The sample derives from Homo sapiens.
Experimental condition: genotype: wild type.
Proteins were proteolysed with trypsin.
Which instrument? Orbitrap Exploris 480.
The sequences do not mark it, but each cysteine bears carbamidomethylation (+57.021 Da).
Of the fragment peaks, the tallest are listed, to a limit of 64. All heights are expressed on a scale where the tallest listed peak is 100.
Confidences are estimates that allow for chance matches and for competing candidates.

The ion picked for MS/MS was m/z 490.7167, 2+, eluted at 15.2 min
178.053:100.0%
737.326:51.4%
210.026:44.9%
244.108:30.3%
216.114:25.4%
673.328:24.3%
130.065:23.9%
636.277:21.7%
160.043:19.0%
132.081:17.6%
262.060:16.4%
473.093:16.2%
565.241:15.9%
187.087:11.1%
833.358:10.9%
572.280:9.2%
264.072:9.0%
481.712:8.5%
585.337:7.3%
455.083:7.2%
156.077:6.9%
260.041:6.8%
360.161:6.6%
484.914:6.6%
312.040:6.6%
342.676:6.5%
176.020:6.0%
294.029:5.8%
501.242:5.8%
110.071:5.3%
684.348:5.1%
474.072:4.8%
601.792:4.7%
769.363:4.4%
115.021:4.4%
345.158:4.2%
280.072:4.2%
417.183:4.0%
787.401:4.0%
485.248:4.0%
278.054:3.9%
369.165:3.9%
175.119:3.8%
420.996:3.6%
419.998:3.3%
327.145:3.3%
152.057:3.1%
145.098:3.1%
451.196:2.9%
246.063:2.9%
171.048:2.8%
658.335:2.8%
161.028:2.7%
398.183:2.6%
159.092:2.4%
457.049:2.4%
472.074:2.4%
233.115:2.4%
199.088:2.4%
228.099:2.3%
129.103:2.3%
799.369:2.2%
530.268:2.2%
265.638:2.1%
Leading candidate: GWTANM(+15.99)ER (confidence 99%)
Molecular formula: C40H61N13O14S; Precursor error: +0.7 ppm; Cleavages seen: 5 of 7; Observed mass: 979.419 Da; Order taken from the database: G1-W2, M6-E7
Interpreted peaks:
| m/z | ion |
|---|---|
| 737.326 | y6 |
| 244.108 | b2 |
| 216.114 | a2 |
| 673.328 | y6-CH4SO |
| 636.277 | y5 |
| 565.241 | y4 |
| 572.280 | y5-CH4SO |
| 481.712 | parent-H2O++ |
| 360.161 | y6-H2O++ |
| 501.242 | y4-CH4SO |
| 345.158 | b3 |
| 369.165 | y6++ |
| 175.119 | y1 |
| 327.145 | b3-H2O |
| 451.196 | y3 |
| 398.183 | b4-H2O |
| 159.092 | immonium W |